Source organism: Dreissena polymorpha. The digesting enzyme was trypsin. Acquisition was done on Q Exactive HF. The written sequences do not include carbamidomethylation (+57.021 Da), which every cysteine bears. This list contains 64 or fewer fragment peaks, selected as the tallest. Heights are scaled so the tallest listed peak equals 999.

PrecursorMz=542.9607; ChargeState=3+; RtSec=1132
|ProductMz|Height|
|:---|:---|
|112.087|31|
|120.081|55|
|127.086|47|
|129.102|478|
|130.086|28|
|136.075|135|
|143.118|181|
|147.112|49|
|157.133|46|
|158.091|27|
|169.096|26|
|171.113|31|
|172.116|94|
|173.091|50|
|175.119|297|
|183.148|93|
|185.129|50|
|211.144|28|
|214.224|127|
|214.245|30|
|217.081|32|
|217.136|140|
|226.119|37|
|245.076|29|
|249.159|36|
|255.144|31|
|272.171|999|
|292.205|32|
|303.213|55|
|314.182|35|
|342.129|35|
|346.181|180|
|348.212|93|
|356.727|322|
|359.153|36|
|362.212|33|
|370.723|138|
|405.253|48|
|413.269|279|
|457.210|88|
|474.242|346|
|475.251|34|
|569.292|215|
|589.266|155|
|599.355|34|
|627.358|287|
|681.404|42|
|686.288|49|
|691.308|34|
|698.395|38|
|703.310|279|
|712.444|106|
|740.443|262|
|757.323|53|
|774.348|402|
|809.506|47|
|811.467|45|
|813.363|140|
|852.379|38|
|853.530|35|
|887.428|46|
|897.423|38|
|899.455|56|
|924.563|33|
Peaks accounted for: 774.348: y7 | 474.242: y4 | 175.119: y1 | 627.358: b5 | 703.310: y6 | 740.443: b6 | 346.181: y3 | 589.266: y5 | 370.723: b6²⁺ | 712.444: a6 | 457.210: y4-NH3 | 757.323: y7-NH3 | 686.288: y6-NH3 | 887.428: y8 | 226.119: b2-NH3 | 853.530: b7 | 314.182: b5²⁺ | 924.563: b8 | 362.212: b6-NH3²⁺ | 112.087: immonium R-NH3 | 158.091: y1-NH3
Leading candidate: NKRVEIIANDQGNR
Confidence: 98%
PTMs: none
Chemical formula: C66H115N25O23
Calculated monoisotopic mass: 1625.8598 Da
Mass error: +0.3 ppm
Explained intensity: 39%
Backbone bonds with an ion: 8 of 13
Taxon: Dreissena polymorpha
Residues the ladder does not order: N1-E5, G12-N13